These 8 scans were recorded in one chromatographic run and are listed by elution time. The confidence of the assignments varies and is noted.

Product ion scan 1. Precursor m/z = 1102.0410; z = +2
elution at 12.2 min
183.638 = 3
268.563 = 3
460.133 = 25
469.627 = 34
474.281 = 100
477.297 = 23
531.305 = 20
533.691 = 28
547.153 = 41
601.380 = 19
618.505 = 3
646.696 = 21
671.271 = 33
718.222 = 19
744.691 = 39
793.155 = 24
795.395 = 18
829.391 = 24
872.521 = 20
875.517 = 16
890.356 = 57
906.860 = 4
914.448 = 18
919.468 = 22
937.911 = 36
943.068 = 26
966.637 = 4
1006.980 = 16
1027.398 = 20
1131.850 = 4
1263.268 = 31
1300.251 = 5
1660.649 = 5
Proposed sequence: unidentified

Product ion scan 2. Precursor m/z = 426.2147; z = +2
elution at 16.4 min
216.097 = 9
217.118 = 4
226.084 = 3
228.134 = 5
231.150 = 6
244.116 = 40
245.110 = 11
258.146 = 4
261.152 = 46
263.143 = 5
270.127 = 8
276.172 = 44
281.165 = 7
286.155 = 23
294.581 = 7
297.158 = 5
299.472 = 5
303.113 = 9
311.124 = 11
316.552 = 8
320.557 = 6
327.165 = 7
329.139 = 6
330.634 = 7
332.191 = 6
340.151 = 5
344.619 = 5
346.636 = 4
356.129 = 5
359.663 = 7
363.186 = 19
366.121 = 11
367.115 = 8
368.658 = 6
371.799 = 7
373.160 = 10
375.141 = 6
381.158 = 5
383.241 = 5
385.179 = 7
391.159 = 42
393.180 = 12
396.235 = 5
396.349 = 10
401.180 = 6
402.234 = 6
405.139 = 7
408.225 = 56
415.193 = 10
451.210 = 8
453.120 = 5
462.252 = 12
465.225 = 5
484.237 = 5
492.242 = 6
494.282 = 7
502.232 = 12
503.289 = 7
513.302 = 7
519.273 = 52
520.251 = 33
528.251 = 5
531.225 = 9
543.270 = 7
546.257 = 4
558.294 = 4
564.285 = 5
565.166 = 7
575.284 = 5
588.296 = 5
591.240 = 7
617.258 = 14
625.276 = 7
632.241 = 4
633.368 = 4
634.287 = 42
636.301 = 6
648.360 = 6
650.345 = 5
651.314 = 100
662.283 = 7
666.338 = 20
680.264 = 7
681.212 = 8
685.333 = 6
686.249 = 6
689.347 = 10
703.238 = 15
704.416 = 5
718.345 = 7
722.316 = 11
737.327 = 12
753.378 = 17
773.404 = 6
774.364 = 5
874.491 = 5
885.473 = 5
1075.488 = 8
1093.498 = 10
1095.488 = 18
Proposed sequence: not identified

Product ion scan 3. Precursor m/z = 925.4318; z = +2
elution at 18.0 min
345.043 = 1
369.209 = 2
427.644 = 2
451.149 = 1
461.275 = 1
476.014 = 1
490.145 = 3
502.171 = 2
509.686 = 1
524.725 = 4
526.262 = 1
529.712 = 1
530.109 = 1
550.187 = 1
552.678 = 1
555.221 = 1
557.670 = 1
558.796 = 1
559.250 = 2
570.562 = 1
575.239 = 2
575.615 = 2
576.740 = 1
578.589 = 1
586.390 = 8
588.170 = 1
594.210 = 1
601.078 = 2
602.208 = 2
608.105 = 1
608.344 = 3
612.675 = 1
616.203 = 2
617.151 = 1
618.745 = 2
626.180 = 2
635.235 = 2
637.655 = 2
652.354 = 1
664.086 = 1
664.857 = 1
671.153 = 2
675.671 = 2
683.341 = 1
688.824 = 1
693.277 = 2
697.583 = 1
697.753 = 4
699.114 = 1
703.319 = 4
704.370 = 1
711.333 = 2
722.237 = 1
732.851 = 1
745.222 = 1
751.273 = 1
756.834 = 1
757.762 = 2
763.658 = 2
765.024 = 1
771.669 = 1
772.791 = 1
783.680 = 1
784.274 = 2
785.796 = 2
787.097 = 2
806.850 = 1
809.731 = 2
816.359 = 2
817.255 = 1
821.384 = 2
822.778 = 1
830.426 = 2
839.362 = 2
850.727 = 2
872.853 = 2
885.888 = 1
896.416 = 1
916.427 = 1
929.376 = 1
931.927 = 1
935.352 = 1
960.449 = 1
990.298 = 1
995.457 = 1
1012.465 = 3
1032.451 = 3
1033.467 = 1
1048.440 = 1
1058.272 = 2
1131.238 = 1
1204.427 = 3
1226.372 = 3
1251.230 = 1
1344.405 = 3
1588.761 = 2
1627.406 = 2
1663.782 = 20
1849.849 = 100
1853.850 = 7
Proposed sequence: no confident match

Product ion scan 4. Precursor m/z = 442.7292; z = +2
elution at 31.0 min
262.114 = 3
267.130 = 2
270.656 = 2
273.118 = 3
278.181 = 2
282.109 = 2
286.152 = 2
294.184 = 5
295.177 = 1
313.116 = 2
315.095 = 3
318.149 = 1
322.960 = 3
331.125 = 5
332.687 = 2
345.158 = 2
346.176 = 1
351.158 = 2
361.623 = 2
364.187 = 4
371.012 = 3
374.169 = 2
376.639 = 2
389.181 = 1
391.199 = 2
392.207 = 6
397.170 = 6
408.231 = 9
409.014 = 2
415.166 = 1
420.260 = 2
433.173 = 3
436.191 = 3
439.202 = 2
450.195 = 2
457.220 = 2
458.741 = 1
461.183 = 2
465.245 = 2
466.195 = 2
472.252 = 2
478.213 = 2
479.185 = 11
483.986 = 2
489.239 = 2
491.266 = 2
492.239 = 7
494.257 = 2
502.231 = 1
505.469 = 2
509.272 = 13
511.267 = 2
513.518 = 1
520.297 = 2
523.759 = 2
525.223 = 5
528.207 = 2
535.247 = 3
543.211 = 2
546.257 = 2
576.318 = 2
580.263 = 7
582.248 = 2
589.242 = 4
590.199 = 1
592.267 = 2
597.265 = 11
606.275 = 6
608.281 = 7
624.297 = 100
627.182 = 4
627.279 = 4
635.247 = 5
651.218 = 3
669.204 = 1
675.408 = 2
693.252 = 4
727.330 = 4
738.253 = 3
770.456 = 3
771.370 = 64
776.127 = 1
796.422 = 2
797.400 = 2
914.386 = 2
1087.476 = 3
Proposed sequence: LFDTNFK, probability 90%
Calculated monoisotopic mass: 883.4440 Da
Precursor error: -0.1 ppm
Bonds covered: 5 of 6
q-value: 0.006
Marked peaks: 624.297 (y5) | 771.370 (y6) | 509.272 (y4) | 408.231 (y3) | 492.239 (y4-NH3) | 331.125 (internal DTN) | 294.184 (y2) | 491.266 (y4-H2O) | 313.116 (internal DTN-H2O) | 391.199 (y3-NH3)

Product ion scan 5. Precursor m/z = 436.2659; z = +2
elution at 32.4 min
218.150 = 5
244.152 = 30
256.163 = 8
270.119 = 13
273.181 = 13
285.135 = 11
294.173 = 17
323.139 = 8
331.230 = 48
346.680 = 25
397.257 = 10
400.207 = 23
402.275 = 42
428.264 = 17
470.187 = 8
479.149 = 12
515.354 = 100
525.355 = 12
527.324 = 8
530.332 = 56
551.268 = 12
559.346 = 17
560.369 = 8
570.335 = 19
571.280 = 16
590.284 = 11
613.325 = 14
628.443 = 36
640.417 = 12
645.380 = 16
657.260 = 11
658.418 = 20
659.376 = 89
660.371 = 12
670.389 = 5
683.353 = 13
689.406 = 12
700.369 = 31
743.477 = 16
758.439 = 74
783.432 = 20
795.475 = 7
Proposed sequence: ENILAIAK, probability 80%; or anything else, probability 20%
Marked peaks: 515.354 (y5) | 331.230 (y3) | 402.275 (y4) | 628.443 (y6) | 218.150 (y2)

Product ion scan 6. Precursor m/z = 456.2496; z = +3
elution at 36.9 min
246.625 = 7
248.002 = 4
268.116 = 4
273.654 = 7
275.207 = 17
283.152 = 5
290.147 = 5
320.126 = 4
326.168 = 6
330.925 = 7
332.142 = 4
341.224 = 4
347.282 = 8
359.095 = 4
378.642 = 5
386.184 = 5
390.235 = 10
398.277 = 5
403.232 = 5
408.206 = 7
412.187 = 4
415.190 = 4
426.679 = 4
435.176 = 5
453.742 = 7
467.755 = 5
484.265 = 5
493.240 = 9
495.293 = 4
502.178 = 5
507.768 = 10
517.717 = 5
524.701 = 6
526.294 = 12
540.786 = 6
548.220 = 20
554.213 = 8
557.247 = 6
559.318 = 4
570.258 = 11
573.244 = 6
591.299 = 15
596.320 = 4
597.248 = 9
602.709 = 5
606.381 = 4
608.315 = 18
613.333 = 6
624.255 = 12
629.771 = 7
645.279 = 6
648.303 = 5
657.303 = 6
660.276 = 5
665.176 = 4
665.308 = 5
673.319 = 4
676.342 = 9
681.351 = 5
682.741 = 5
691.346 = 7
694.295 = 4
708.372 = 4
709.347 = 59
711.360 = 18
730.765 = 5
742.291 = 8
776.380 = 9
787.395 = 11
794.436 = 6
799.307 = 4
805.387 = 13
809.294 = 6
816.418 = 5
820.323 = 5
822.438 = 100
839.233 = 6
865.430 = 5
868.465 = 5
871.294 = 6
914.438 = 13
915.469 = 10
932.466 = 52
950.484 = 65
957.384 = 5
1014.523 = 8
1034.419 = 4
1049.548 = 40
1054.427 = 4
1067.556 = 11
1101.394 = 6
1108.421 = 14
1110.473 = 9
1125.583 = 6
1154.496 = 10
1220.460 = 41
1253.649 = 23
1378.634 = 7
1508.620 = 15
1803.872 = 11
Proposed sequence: unidentified

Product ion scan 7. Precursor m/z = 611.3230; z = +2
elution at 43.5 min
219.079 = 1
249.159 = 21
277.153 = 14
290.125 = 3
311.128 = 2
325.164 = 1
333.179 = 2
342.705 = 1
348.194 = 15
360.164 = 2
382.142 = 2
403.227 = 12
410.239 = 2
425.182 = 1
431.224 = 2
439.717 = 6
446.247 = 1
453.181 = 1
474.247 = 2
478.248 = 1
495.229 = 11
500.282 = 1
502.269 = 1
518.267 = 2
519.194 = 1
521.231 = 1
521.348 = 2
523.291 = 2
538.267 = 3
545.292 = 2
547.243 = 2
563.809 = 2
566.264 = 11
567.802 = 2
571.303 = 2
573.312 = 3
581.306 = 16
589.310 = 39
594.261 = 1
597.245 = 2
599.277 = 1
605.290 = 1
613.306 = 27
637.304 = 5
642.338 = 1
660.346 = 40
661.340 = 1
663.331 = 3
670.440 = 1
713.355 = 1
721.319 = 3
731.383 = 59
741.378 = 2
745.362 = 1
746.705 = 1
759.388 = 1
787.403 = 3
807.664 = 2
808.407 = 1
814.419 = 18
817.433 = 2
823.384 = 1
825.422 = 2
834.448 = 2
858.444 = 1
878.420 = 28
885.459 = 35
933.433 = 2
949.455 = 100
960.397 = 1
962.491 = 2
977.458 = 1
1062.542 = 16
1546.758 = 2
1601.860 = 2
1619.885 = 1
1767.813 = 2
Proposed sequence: unassigned

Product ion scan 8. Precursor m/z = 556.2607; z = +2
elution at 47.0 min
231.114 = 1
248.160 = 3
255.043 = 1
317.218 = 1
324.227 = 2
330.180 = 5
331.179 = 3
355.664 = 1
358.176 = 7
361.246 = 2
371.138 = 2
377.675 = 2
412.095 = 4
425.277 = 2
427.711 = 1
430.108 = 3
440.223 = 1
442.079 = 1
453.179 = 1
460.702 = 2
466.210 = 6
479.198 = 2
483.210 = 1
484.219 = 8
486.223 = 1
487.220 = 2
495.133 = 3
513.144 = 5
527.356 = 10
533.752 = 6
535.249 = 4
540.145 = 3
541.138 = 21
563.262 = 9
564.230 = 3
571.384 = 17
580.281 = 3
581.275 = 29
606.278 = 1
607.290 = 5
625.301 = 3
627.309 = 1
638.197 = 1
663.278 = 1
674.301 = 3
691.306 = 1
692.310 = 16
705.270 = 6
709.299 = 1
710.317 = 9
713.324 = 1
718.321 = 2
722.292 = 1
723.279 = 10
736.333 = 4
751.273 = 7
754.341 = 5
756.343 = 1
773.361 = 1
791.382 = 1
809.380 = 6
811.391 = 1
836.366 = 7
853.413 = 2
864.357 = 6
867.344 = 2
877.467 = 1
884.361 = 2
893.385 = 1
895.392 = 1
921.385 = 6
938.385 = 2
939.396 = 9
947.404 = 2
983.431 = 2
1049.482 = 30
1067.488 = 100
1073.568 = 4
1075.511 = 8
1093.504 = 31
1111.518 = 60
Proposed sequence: no confident match

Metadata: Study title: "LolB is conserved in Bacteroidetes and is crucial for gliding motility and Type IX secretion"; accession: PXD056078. Species sampled: Flavobacterium johnsoniae. Proteolysis was carried out with trypsin. The mass spectrometer used for acquisition was timsTOF Pro.